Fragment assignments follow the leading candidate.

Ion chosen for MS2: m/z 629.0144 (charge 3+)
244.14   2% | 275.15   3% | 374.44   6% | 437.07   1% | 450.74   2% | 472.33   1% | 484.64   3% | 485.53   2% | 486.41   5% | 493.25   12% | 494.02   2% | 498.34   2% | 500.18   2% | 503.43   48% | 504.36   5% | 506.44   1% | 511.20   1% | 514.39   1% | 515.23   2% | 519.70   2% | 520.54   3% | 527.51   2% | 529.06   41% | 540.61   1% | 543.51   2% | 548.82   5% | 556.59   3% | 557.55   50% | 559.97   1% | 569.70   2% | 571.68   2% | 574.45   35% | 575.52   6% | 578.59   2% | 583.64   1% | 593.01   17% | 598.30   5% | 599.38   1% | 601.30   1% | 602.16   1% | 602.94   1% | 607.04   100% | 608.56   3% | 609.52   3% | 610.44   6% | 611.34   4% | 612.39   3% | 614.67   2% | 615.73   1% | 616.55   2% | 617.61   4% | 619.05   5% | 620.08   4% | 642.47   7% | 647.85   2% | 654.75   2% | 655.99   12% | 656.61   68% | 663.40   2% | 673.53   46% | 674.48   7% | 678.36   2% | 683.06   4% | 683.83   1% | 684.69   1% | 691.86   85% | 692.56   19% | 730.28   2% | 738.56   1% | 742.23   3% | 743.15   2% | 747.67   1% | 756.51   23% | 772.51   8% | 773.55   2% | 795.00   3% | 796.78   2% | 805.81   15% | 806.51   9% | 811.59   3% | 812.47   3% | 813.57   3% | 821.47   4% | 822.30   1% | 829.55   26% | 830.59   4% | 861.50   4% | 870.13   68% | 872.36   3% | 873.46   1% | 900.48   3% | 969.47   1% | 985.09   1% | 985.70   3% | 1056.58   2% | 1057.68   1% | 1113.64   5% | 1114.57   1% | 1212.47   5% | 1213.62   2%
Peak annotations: -
Peptide matches: no confident match
Measured neutral mass: 1884.021 Da

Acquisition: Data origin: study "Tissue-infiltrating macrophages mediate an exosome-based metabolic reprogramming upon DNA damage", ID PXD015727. The sample originates from Mus musculus. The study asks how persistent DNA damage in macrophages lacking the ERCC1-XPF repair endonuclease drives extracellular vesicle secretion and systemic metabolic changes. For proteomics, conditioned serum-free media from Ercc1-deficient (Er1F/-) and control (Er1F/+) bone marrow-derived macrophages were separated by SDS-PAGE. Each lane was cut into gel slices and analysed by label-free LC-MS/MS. Sample conditions: run type: fraction series; material: bone marrow-derived macrophage conditioned medium; medium: serum-free medium; time: 24 hours culture; extract: SDS-PAGE gel slices, in-gel trypsin digest. Proteins were digested with trypsin. Acquisition was done on LTQ Orbitrap. Fragment tolerance: 0.5 m/z.